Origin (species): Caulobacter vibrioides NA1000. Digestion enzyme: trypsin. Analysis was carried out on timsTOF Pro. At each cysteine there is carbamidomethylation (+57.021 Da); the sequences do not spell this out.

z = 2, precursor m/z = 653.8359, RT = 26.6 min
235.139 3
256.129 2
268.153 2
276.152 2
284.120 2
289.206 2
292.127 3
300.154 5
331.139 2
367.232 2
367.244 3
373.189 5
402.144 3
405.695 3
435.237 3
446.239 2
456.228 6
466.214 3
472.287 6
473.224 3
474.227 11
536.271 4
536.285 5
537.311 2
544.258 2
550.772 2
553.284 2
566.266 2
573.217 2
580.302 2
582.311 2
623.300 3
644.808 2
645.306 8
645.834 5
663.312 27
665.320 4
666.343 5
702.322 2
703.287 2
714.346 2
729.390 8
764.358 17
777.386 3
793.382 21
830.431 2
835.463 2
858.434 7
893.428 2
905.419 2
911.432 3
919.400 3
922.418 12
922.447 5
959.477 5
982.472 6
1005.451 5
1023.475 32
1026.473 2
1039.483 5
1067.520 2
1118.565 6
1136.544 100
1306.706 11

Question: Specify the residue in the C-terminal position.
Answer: R, that is, arginine.

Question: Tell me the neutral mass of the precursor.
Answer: 1305.657 Da = 2 × (m/z − 1.00728).

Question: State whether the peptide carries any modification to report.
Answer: Yes, as follows: oxidation on M9.

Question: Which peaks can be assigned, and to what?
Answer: {"435.24": "y3 +M(ox)LR", "536.29": "y4 +T", "793.38": "y6 +EQ", "922.42": "y7 +E", "1023.48": "y8 +T", "1136.54": "y9 +L", "472.29": "y4-CH4SO", "729.39": "y6-CH4SO", "959.48": "y8-CH4SO", "1005.45": "y8-H2O", "1118.57": "y9-H2O", "367.23": "b4-H2O", "473.22": "int. LTEE"}

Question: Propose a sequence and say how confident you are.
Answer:
1. AVLTEEQTM(ox)LR | confident

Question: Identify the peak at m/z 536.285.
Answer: Peak at m/z 536.285, assigned y4: the last 4 residues (TMLR), charge 1+.

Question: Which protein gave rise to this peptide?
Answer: Acyl-CoA dehydrogenase, short-chain specific (CCNA_02129, A0A0H3C889), residues 2 to 12.

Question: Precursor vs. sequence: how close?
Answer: The calculated m/z comes out at 653.8372, for an error of -2.0 ppm.